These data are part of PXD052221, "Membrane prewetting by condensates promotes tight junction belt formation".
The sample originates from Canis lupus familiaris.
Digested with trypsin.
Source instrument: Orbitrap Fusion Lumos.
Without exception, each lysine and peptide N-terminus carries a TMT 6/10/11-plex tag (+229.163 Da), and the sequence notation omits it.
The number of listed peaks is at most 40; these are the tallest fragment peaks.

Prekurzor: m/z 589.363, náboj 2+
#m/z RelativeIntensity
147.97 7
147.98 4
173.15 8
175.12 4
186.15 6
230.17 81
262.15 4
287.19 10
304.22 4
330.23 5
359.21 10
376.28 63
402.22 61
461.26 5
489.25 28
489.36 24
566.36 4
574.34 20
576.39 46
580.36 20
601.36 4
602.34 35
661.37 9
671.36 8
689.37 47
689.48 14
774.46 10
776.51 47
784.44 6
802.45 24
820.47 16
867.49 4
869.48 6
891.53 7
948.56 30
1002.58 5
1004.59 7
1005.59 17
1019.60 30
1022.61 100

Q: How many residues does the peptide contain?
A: 7 residues in total.

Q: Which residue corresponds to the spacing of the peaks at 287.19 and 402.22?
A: Taking the difference yields 115.03, in agreement with aspartate (D), residue mass 115.03.

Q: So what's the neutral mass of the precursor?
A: Take the m/z, subtract 1.00728, multiply what remains by 2, and you get 1176.711 Da.

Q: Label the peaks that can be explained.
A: 230.17 is tag ion, 376.28 is y1, 402.22 is b2, 689.37 is b5, 776.51 is y5, 576.39 is y3, 602.34 is b4, 489.25 is b3, 489.36 is y2, 802.45 is b6, 574.34 is a4, 580.36 is precursor-H2O++, 689.48 is y4, 287.19 is b1, 774.46 is a6, 661.37 is a5, 671.36 is b5-H2O, 891.53 is y6, 784.44 is b6-H2O, 461.26 is a3

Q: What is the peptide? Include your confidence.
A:
1. GDSLSLK 99%

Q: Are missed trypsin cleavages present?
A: No missed sites.